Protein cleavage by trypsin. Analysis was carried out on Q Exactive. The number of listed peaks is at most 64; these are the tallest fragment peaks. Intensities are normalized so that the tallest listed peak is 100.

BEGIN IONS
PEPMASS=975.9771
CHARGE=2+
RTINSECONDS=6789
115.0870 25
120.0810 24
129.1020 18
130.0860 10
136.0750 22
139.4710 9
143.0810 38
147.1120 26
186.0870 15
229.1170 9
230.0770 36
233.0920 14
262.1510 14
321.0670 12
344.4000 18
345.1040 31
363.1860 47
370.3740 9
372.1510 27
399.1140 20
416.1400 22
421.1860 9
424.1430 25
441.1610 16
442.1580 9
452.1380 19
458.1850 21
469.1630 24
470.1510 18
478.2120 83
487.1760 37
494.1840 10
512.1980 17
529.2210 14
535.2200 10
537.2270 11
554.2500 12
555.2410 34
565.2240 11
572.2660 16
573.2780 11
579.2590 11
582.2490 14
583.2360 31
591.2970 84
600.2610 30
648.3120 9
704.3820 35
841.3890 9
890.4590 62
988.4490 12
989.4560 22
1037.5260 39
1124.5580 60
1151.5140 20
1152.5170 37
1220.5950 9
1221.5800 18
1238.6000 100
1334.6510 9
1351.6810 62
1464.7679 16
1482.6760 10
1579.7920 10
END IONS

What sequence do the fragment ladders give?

The precursor's neutral mass is 1949.940 Da, given m/z 975.9771 and charge 2+.

y series, read from the C-terminus, starting from water plus a proton (19.018):
y1 147.1120: +128.0942 = K
y3 363.1860: +216.0740 = maybe C + L/I, or D + T, or E + S; order not shown
y4 478.2120: +115.0260 = D
y5 591.2970: +113.0850 = L/I
y6 704.3820: +113.0850 = L/I
y7 890.4590: +186.0770 = W
y8 1037.5260: +147.0670 = F
y9 1124.5580: +87.0320 = S
y10 1238.6000: +114.0420 = N
y11 1351.6810: +113.0810 = L/I
y12 1464.7679: +113.0869 = L/I
y13 1579.7920: +115.0241 = D
Mass difference, last y ion to MH+: 371.15 = a stretch of undetermined residues

With a proton (1.007) as the starting point, the b ladder from the N-terminus reads:
b2 143.0810: +142.0737 = perhaps A + A
b4 372.1510: +229.0700 = maybe D + N; order not shown
b5 487.1760: +115.0250 = D
b6 600.2610: +113.0850 = L/I

Sequence with mass gaps: [142.0737 Da][229.0700 Da]DLLNSFWLLD[216.0740 Da]K. L stands for leucine or isoleucine, which have the same mass.

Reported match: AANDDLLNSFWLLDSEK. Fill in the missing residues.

AA weighs 142.074, for the gap of 142.0737.
ND weighs 229.070, for the gap of 229.0700.
SE weighs 216.075, for the gap of 216.0740.
Its calculated mass is 1949.937 Da, and the precursor gives 1949.940.

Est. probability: 0.99
Explained peaks: 1238.60 -> y10 | 591.30 -> y5 | 478.21 -> y4 | 1351.68 -> y11 | 890.46 -> y7 | 1124.56 -> y9 | 363.19 -> y3 | 1037.53 -> y8 | 143.08 -> b2 | 487.18 -> b5 | 230.08 -> int. ND | 704.38 -> y6 | 345.10 -> int. NDD | 583.24 -> b6-NH3 | 600.26 -> b6 | 372.15 -> b4 | 147.11 -> y1 | 115.09 -> a2 | 120.08 -> imm F | 469.16 -> b5-H2O | 416.14 -> int. ANDD | 458.19 -> int. NDDL | 470.15 -> b5-NH3 | 1221.58 -> y10-NH3 | 129.10 -> y1-H2O | 572.27 -> a6 | 1464.77 -> y12 | 186.09 -> int. AN | 582.25 -> b6-H2O | 1579.79 -> y13 | 130.09 -> y1-NH3 | 229.12 -> int. DL | 1220.60 -> y10-H2O | 1334.65 -> y11-NH3 | 421.19 -> int. SFW